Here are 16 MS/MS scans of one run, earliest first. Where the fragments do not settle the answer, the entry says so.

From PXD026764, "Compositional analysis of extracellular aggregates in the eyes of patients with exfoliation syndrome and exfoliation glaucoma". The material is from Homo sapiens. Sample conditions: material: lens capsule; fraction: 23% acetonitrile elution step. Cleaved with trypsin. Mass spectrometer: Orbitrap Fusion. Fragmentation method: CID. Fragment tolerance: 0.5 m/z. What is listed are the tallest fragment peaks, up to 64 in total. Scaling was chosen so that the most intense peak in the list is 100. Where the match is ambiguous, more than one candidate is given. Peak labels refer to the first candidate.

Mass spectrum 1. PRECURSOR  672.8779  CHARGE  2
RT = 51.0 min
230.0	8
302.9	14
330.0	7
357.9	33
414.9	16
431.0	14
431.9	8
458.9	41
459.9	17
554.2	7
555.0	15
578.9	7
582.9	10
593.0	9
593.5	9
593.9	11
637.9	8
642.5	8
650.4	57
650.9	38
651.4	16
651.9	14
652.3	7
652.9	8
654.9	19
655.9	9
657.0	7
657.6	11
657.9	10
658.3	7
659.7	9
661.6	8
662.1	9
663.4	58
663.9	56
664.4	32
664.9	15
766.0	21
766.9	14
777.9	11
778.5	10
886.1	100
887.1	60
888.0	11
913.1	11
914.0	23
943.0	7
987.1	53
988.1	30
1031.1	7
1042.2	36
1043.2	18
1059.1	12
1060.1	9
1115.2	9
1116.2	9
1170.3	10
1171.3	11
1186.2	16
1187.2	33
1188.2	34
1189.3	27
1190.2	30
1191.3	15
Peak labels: 302.9 is y3 +AGR, 578.9 is y5 +FQ(+0.98), 886.1 is y8 +PPL, 987.1 is y9 +T, 357.9 is b1 +(+229.16)-Q, 458.9 is b2 +T, 766.0 is b5 +PPL, 913.1 is b6 +F, 1042.2 is b7 +Q(+0.98), 1170.3 is b9 +AG, 414.9 is y4-NH3, 330.0 is a1, 431.0 is a2, 663.4 is precursor-H2O++, 459.9 is b2 isotope, 766.9 is b5 isotope, 887.1 is y8 isotope, 988.1 is y9 isotope, 1043.2 is b7 isotope
Proposed peptides: {"(+229.16)-QTPPLFQ(+0.98)AGR": "strong"}
Elemental formula: C58[13C]4H98N15[15N]O17; Order not fixed by the main ion series: P3-L5, A8-G9

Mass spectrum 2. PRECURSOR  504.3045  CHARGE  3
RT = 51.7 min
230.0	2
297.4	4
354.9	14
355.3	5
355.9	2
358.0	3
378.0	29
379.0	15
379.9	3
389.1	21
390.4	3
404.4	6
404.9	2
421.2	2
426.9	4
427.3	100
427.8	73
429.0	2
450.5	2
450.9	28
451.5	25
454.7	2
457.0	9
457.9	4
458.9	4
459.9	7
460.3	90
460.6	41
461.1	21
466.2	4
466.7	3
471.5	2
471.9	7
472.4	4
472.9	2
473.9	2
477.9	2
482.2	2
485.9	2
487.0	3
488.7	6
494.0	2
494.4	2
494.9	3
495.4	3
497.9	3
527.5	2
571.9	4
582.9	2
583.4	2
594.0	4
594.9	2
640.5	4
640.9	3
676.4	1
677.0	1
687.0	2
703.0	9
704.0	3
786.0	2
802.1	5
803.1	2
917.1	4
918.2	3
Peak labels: 703.0 is y4, 802.1 is y5 +V, 917.1 is y6 +D, 458.9 is y6++, 358.0 is b2 +(+229.16)-GA, 457.0 is b3 +V, 594.0 is b4 +H, 354.9 is b5++ +D, 404.4 is b6++ +V, 389.1 is b7+++ +K(+229.16), 427.3 is b8+++ +D, 460.3 is b9+++ +V, 457.9 is b3 isotope, 704.0 is y4 isotope, 803.1 is y5 isotope, 918.2 is y6 isotope
Proposed peptides: {"(+229.16)-GAVHDVK(+229.16)DVL": "weak"}

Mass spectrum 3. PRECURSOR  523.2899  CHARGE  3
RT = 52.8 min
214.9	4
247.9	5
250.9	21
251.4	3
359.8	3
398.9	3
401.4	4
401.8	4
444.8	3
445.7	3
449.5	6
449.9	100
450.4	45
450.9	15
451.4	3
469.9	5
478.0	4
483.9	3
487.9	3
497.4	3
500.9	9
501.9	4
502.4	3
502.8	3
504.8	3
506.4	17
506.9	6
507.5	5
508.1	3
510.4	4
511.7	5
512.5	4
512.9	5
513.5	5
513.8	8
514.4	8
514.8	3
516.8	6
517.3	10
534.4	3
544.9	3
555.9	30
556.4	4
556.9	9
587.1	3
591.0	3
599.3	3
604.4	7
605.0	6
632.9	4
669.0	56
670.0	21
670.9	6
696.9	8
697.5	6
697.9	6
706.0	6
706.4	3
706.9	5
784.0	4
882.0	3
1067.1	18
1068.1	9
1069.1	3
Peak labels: 359.8 is y3 +GQR, 555.9 is y5 +PV, 669.0 is y6 +L, 1067.1 is y9 +PWD, 500.9 is b2 +(+229.16)-RD, 250.9 is b2++, 449.9 is b5++ +PWD, 506.4 is b6++ +L, 696.9 is b10++, 483.9 is b2-NH3, 517.3 is precursor-H2O+++, 501.9 is b2 isotope, 670.0 is y6 isotope, 1068.1 is y9 isotope
Proposed peptides: {"(+229.16)-RDPWDLPVGQR": "strong"}
Elemental formula: C67[13C]4H111N20[15N]O19; Order not fixed by the main ion series: R1-D2, P3-D5, P7-V8, G9-Q10

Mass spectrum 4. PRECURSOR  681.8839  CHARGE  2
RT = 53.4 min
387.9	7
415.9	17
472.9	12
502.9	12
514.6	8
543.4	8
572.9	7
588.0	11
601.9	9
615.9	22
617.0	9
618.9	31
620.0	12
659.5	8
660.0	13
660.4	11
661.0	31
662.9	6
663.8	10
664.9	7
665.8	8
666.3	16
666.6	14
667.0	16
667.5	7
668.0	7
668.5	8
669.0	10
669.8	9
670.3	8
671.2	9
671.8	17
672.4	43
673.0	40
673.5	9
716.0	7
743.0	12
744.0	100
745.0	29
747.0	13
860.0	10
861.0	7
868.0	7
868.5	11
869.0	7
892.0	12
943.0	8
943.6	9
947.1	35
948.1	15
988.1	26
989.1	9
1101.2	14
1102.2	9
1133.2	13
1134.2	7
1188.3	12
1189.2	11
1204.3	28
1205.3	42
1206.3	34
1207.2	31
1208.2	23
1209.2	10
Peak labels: 618.9 is y5, 747.0 is y6 +Q, 860.0 is y7 +I, 947.1 is y8 +S, 415.9 is b2 +(+229.16)-GQ(+0.98), 502.9 is b3 +S, 615.9 is b4 +I, 744.0 is b5 +Q, 988.1 is b7 +PF, 1101.2 is b8 +I, 1188.3 is b9 +S, 601.9 is y5-NH3, 387.9 is a2, 588.0 is a4, 716.0 is a5, 672.4 is precursor-H2O++, 617.0 is b4 isotope, 620.0 is y5 isotope, 745.0 is b5 isotope, 861.0 is y7 isotope, 948.1 is y8 isotope, 989.1 is b7 isotope, 1102.2 is b8 isotope, 1189.2 is b9 isotope
Proposed peptides: {"(+229.16)-GQ(+0.98)SIQPFISR": "strong"}
Elemental formula: C58[13C]4H100N15[15N]O18; Order not fixed by the main ion series: G1-Q2, P6-F7

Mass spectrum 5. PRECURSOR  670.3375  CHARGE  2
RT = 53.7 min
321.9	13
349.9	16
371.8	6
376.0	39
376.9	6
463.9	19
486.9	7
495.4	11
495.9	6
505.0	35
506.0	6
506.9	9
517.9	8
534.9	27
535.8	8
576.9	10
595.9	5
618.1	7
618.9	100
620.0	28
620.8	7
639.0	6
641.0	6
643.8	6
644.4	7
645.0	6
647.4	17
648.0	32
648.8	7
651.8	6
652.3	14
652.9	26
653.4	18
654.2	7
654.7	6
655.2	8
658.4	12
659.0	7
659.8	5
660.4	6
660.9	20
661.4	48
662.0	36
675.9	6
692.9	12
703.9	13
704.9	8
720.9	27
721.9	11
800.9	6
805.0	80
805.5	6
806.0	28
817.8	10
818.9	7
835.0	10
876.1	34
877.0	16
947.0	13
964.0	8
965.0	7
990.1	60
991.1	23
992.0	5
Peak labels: 376.0 is y1 +K(+229.16), 505.0 is y2 +E, 618.9 is y3 +N, 805.0 is y4 +W, 876.1 is y5 +A, 990.1 is y6 +N, 495.4 is y6++, 576.9 is y7++ +Y, 349.9 is b2 +WY, 463.9 is b3 +N, 534.9 is b4 +A, 720.9 is b5 +W, 835.0 is b6 +N, 964.0 is b7 +E, 517.9 is b4-NH3, 703.9 is b5-NH3, 817.8 is b6-NH3, 947.0 is b7-NH3, 321.9 is a2, 660.9 is precursor-H2O++, 662.0 is precursor-NH3++, 376.9 is y1 isotope, 506.0 is y2 isotope, 535.8 is b4 isotope, 620.0 is y3 isotope, 721.9 is b5 isotope, 877.0 is y5 isotope, 991.1 is y6 isotope
Proposed peptides: {"WYNAWNEK(+229.16)": "very strong"}
Elemental formula: C61[13C]4H87N14[15N]O16; Order not fixed by the main ion series: none

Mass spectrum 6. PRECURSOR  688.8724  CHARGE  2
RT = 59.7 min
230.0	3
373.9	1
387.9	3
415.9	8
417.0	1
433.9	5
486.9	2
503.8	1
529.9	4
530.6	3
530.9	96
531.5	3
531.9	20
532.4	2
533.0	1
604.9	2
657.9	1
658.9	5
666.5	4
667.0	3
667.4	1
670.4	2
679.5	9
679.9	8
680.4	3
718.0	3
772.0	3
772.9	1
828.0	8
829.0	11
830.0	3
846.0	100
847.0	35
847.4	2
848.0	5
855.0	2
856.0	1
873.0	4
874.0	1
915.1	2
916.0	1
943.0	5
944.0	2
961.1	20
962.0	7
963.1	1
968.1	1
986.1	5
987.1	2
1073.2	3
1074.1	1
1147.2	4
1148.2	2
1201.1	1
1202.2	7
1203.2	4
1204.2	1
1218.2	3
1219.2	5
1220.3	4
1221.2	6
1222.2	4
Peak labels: 604.9 is y5, 718.0 is y6 +L, 846.0 is y7 +Q, 961.1 is y8 +D, 415.9 is b1 +(+229.16)-W, 530.9 is b2 +D, 658.9 is b3 +Q, 772.0 is b4 +L, 873.0 is b5 +T, 986.1 is b6 +L, 1073.2 is b7 +S, 1202.2 is b8 +Q(+0.98), 828.0 is y7-H2O, 829.0 is y7-NH3, 943.0 is y8-H2O, 855.0 is b5-H2O, 387.9 is a1, 679.5 is precursor-H2O++, 417.0 is b1 isotope, 772.9 is b4 isotope, 830.0 is y7-NH3 isotope, 847.0 is y7 isotope, 874.0 is b5 isotope, 962.0 is y8 isotope, 987.1 is b6 isotope, 1074.1 is b7 isotope, 1203.2 is b8 isotope
Proposed peptides: {"(+229.16)-WDQLTLSQ(+0.98)R": "very strong"}
Elemental formula: C58[13C]4H98N15[15N]O19; Order not fixed by the main ion series: none

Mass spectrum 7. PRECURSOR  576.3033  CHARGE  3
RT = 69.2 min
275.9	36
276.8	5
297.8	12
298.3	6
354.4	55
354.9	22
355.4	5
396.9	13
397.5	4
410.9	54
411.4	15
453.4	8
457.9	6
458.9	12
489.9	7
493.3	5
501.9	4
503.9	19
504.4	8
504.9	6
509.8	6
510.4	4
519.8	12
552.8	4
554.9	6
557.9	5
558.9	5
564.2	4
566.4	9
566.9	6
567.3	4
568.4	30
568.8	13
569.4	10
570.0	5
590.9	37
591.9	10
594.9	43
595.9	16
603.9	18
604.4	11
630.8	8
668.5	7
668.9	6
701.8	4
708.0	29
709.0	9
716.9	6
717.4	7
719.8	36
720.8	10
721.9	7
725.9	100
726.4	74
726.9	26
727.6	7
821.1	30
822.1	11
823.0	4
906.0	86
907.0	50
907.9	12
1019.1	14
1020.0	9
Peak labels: 275.9 is y2 +TR, 519.8 is y4 +ED, 590.9 is y5 +A, 719.8 is y6 +E, 906.0 is y7 +W, 453.4 is y7++, 1019.1 is y8 +I, 509.8 is y8++, 566.4 is y9++ +L, 457.9 is b2 +(+229.16)-LD, 594.9 is b3 +H, 297.8 is b3++, 708.0 is b4 +L, 354.4 is b4++, 821.1 is b5 +I, 410.9 is b5++, 503.9 is b6++ +W, 568.4 is b7++ +E, 603.9 is b8++ +A, 668.5 is b9++ +E, 725.9 is b10++ +D, 591.9 is y5 isotope, 595.9 is b3 isotope, 709.0 is b4 isotope, 720.8 is y6 isotope, 822.1 is b5 isotope, 907.0 is y7 isotope, 1020.0 is y8 isotope
Proposed peptides: {"(+229.16)-LDHLIWEAEDTR": "very strong"}
Elemental formula: C74[13C]4H120N19[15N]O24; Order not fixed by the main ion series: L1-D2, T11-R12

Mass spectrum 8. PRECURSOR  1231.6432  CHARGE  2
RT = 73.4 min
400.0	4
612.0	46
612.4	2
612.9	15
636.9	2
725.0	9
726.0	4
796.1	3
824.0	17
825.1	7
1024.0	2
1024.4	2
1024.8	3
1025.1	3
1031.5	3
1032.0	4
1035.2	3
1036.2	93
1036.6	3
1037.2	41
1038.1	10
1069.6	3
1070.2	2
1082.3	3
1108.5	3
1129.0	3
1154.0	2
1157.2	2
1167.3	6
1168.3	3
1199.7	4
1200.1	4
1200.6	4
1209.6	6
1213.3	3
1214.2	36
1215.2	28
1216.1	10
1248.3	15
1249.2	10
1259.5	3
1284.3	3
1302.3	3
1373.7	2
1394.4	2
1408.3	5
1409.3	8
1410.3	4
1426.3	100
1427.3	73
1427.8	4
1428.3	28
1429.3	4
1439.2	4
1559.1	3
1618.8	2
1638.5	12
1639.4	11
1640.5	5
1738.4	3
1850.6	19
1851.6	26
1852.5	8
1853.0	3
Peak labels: no ion series assigned
Proposed peptides: unknown

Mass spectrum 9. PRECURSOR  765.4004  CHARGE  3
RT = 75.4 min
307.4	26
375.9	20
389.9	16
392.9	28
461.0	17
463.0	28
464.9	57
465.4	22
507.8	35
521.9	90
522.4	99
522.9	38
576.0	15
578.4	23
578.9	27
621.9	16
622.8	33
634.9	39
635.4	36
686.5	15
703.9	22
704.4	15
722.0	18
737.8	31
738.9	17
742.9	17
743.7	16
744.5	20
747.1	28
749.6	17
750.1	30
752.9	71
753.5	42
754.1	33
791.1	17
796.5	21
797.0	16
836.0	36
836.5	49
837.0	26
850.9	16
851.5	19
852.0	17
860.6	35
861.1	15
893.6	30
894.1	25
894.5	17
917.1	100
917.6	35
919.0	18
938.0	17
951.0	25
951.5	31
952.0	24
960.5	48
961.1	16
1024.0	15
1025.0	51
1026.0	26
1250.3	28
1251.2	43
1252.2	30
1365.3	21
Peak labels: 392.9 is y3 +AFR, 507.8 is y4 +D, 622.8 is y5 +N(+0.98), 737.8 is y6 +D, 850.9 is y7 +I, 938.0 is y8 +S, 1025.0 is y9 +S, 1251.2 is y11 +LI, 307.4 is b3++ +(+229.16)-RID, 464.9 is b6++ +LSN, 522.4 is b7++ +N(+0.98), 578.4 is b8++ +L, 634.9 is b9++ +I, 722.0 is b11++ +SS, 836.5 is b13++ +ID, 893.6 is b14++ +N(+0.98), 951.5 is b15++ +D, 375.9 is y3-NH3, 797.0 is b5-NH3, 738.9 is y6 isotope, 1026.0 is y9 isotope, 1252.2 is y11 isotope
Proposed peptides: {"(+229.16)-RIDLSNN(+0.98)LISSIDN(+0.98)DAFR": "weak", "(+229.16)-RIDLSN(+0.98)NLISSIDN(+0.98)DAFR": "very weak"}
These differ only in where the modification sits.

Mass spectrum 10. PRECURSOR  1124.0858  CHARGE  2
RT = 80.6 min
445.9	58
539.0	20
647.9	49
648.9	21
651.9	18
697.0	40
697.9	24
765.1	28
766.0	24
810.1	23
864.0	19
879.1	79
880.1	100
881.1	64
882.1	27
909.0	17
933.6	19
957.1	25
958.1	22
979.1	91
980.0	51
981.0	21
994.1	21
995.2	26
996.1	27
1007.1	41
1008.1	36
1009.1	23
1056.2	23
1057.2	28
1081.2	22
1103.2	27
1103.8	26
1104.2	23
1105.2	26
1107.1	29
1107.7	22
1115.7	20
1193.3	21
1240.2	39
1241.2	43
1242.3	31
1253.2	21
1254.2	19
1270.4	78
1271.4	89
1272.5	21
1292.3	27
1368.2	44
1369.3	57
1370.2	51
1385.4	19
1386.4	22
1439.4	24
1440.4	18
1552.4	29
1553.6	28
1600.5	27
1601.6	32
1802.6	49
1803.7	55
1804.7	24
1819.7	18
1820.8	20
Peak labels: 539.0 is y2 +YK(+229.16), 765.1 is y4 +LI, 879.1 is y5 +N, 994.1 is y6 +D, 1240.2 is y8 +N(+0.98)M, 445.9 is b2 +(+229.16)-TD, 647.9 is b4 +SD, 1007.1 is b7 +IFV, 1253.2 is b9 +N(+0.98)M, 1368.2 is b10 +D, 1105.2 is b8-NH3, 880.1 is a6, 648.9 is b4 isotope, 1254.2 is b9 isotope
Proposed peptides: {"(+229.16)-TDSDIFVN(+0.98)MDNLIYK(+229.16)": "moderate", "(+229.16)-TDSDIFVNMDN(+0.98)LIYK(+229.16)": "very weak"}
These differ only in where the modification sits.

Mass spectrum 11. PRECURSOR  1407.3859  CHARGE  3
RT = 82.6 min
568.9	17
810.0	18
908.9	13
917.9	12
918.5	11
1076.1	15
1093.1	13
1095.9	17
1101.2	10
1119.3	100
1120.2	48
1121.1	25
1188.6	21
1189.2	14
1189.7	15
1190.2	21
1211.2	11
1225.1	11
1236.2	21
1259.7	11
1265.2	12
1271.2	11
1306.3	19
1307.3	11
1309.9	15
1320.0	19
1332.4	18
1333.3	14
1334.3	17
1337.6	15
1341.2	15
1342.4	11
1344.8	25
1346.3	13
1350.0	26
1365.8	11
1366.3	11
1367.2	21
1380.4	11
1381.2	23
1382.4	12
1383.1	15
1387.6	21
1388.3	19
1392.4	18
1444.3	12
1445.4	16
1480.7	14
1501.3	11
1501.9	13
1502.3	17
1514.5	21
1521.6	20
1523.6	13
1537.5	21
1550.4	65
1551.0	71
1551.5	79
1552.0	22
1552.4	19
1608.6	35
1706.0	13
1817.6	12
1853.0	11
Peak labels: 568.9 is y5, 1119.3 is y10, 1332.4 is y13 +GGV, 1445.4 is y14 +L, 1608.6 is y15 +Y, 918.5 is b14++, 1095.9 is b17++ +LEL, 1189.2 is b19++ +AD, 1387.6 is b22++ +AYY, 1444.3 is b23++ +L, 1501.3 is b25++ +GG, 1551.0 is b26++ +V, 1817.6 is b14-H2O, 1120.2 is y10 isotope, 1333.3 is y13 isotope
Proposed peptides: {"(+229.16)-VERATVYSVEQDNDLELADAYYLGGVPPDQLPPSLR selected as M+1": "strong"}
Elemental formula: C185[13C]4H293N46[15N]O62; Order not fixed by the main ion series: V1-D14, L15-L17, A18-D19, A20-Y21, P27-L31, P32-R36

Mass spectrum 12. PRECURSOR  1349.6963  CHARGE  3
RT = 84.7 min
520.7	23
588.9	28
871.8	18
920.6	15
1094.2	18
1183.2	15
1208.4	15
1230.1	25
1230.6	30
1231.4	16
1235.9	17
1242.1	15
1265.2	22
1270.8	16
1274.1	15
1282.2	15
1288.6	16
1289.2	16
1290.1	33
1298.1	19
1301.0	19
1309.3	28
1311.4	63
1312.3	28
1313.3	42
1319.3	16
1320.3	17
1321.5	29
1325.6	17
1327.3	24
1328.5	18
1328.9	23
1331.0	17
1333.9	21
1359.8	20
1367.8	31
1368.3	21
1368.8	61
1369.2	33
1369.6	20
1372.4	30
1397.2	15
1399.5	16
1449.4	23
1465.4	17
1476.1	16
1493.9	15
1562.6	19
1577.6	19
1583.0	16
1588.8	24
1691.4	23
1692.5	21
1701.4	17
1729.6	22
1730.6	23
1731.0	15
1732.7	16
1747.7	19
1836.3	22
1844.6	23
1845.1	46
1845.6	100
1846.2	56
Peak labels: no ion series assigned
Proposed peptides: no peptide assigned

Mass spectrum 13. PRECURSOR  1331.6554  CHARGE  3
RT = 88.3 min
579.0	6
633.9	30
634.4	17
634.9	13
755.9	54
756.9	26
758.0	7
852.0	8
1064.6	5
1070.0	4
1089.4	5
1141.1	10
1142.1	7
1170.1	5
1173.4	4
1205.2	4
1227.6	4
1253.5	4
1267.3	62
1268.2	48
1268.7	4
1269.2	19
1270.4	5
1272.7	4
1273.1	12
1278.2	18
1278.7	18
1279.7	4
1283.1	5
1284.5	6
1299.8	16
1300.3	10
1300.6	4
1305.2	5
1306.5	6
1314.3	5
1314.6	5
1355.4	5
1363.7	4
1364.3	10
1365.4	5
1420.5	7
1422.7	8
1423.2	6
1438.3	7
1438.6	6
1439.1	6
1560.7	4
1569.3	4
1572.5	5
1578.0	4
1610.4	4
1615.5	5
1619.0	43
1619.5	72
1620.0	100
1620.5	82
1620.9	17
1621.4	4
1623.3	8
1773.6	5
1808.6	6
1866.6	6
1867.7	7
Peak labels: 755.9 is y7, 1267.3 is y10 +PGK(+229.16), 633.9 is y10++, 579.0 is b3 +(+229.16)-SVY, 852.0 is b5 +C(+57.02)I, 1141.1 is b8 +SSD, 1866.6 is b16, 1278.7 is b22++, 1619.5 is b27++, 1089.4 is b19-H2O++, 756.9 is y7 isotope, 1142.1 is b8 isotope, 1268.2 is y10 isotope, 1867.7 is b16 isotope
Proposed peptides: {"(+229.16)-SVYC(+57.02)ISSDGAGIQEAVEEAEC(+57.02)AGLPGK(+229.16)PPAIQAC(+57.02)": "moderate"}

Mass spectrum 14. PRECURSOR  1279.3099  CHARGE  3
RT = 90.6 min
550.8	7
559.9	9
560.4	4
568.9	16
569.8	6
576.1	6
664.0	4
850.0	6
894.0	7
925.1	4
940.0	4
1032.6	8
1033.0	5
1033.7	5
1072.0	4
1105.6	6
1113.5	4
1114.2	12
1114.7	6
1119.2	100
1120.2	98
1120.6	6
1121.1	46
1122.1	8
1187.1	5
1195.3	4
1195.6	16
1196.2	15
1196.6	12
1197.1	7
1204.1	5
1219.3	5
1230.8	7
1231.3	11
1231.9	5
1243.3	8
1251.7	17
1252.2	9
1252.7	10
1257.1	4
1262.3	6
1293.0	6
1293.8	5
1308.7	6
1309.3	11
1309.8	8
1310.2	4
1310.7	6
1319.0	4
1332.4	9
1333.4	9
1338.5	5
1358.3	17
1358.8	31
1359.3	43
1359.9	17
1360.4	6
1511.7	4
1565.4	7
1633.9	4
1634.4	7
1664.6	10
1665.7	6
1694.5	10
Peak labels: 568.9 is y5, 925.1 is y8 +DQL, 1119.2 is y10 +PP, 559.9 is y10++, 1332.4 is y13 +GGV, 664.0 is b4, 850.0 is b6 +SV, 1565.4 is b12, 1694.5 is b13 +E, 1032.6 is b17++, 1114.2 is b18++ +Y, 1195.6 is b19++ +Y, 1252.2 is b20++ +L, 1359.3 is b23++ +GGV, 1633.9 is b28++, 1243.3 is b20-H2O++, 1309.3 is b22++ or a10, 569.8 is y5 isotope
Proposed peptides: {"(+229.16)-ATVYSVEQDN(+0.98)DLELADAYYLGGVPPDQLPPSLR": "weak", "(+229.16)-ATVYSVEQ(+0.98)DNDLELADAYYLGGVPPDQLPPSLR": "very weak"}
These differ only in where the modification sits.

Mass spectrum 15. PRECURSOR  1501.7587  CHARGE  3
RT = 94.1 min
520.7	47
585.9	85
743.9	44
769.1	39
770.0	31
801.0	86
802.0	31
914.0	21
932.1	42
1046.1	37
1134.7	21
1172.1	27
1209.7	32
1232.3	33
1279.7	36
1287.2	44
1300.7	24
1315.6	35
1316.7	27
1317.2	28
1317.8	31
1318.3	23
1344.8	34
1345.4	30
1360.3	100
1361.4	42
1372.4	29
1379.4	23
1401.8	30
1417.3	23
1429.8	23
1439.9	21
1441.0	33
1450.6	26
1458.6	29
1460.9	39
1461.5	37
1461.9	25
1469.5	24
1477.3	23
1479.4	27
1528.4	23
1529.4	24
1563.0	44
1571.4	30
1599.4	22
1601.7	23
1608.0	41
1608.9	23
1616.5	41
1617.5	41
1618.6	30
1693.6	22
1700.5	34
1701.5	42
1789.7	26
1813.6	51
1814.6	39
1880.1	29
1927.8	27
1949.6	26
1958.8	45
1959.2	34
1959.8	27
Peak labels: 585.9 is y5, 801.0 is y8 +GGT, 914.0 is y9 +L, 1172.1 is y11 +EE, 1287.2 is y12 +D, 1528.4 is y14 +QL, 1599.4 is y15 +A, 1700.5 is y16 +T, 1813.6 is y17 +L, 1571.4 is y31++, 769.1 is b5, 932.1 is b6 +Y, 1046.1 is b7 +N, 1232.3 is b8 +W, 1360.3 is b9 +Q, 1417.3 is b10 +G, 1616.5 is b12 +AQ, 1209.7 is b20++, 1344.8 is b23++ +SAI, 1401.8 is b24++ +L, 1608.0 is b28++, 1880.1 is b33++, 1958.8 is b35++ +GT, 1949.6 is b35-H2O++, 802.0 is y8 isotope, 1361.4 is b9 isotope, 1529.4 is y14 isotope, 1617.5 is b12 isotope, 1701.5 is y16 isotope, 1814.6 is y17 isotope
Proposed peptides: {"(+229.16)-QGQIIYNWQGAQSTQDEVAASAILTAQLDEELGGTPVQSR selected as M+1": "moderate"}

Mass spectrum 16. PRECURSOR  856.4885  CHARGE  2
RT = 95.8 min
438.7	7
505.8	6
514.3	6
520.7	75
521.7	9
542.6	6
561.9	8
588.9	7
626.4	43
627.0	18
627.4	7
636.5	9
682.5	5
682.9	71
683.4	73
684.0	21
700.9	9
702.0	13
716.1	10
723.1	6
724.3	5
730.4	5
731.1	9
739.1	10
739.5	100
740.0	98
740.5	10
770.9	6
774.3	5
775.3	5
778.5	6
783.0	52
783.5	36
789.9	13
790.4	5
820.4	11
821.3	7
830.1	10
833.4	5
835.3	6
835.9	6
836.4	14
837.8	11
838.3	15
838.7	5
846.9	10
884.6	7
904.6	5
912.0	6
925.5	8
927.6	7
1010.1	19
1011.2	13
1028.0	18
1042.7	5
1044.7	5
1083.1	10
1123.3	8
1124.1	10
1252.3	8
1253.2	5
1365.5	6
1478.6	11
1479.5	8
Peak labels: 588.9 is y5, 702.0 is y6 +I, 700.9 is b5, 1010.1 is b8 +PLV, 1123.3 is b9 +I, 1252.3 is b10 +E, 1365.5 is b11 +L, 1478.6 is b12 +I, 682.9 is b5-H2O, 1253.2 is b10 isotope, 1479.5 is b12 isotope
Proposed peptides: {"(+229.16)-GPTSEPLVIELISQ": "very strong"}
Elemental formula: C74[13C]4H131N16[15N]O25; Order not fixed by the main ion series: G1-E5, P6-V8, S13-Q14